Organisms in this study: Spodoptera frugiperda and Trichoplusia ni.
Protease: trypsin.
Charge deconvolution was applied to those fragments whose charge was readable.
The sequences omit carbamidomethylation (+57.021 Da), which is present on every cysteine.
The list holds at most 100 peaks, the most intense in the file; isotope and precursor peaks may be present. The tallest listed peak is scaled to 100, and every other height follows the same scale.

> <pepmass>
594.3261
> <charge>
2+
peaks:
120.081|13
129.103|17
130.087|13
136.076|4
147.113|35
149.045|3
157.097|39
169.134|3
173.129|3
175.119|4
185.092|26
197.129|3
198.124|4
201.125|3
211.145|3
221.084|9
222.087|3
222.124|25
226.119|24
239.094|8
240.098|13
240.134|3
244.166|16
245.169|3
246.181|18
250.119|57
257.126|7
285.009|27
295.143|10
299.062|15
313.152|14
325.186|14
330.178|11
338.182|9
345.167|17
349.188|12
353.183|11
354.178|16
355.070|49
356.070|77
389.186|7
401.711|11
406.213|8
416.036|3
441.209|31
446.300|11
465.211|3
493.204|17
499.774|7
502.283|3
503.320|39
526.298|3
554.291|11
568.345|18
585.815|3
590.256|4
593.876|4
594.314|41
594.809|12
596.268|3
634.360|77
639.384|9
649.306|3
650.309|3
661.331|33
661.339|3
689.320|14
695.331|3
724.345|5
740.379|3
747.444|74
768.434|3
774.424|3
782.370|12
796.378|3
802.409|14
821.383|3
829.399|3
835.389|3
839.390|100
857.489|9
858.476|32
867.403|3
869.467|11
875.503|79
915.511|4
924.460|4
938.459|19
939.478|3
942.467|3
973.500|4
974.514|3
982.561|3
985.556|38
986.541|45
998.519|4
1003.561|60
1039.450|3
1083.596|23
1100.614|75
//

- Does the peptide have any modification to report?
  No, nothing to report.

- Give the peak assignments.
  147.113: y1+ +K, 246.181: y2+ +V, 446.300: y4+ +SL, 503.320: y5+ +G, 634.360: y6+ +M, 747.444: y7+ +I, 875.503: y8+ +Q, 1003.561: y9+ +Q, 502.283: y9++, 1100.614: y10+ +P, 185.092: b2+ +SP, 313.152: b3+ +Q, 441.209: b4+ +Q, 554.291: b5+ +I, 942.467: b9+, 129.103: y1-H2O+, 130.087: y1-NH3+, 857.489: y8-H2O+, 858.476: y8-NH3+, 985.556: y9-H2O+, 986.541: y9-NH3+, 1083.596: y10-NH3+, 295.143: b3-H2O+, 724.345: b7-H2O+, 924.460: b9-H2O+, 157.097: a2+, 526.298: a5+, 585.815: prec-NH3++, 173.129: internal SL-CO, 198.124: internal PQ-CO, 201.125: internal SL, 226.119: internal PQ, 257.126: internal QQ, 354.178: internal PQQ, 389.186: internal IMGS

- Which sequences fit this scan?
  SPQQIMGSLVK
Probability: 0.99
Other possibilities: none in contention